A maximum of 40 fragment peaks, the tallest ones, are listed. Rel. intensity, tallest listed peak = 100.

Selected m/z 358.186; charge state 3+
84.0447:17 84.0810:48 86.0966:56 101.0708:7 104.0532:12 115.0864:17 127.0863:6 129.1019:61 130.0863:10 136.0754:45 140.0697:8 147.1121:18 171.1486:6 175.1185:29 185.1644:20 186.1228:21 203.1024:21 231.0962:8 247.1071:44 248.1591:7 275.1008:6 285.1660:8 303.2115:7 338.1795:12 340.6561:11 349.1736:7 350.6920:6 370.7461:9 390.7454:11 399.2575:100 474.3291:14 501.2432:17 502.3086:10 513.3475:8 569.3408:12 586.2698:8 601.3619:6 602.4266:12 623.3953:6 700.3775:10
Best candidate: TEAAMTHLAK [0.90]
Backbone bonds with an ion: 4 of 9
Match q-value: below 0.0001
Precursor neutral mass: 1071.536 Da
Stretches of unproven order: T1-E2, T6-A9
Peak identities:
| m/z | ion |
|---|---|
| 147.1121 | y1 |
| 569.3408 | y5 |
| 700.3775 | y6 |
| 350.6920 | y6²⁺ |
| 231.0962 | b2 |
| 129.1019 | y1-H2O |
| 130.0863 | y1-NH3 |
| 203.1024 | a2 |
| 84.0447 | imm E-H2O |
| 84.0810 | imm K-NH3 |
| 86.0966 | imm L/I |
| 104.0532 | imm M |

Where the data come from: The sample comes from Maribacter sp. MAR_2009_72. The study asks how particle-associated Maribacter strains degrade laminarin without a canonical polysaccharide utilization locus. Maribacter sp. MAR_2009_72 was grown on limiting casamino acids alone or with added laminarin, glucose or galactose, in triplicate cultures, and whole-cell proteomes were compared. Experimental condition: strain: MAR_2009_72 (DSM 29384); material: cells; medium: HaHa_100V with 0.3 g/L casamino acids; treatment: galactose; dose: 2 g/L; time: harvest at OD600 0.25. Enzyme: trypsin. The spectra come from Q Exactive HF, and fragmentation was by HCD.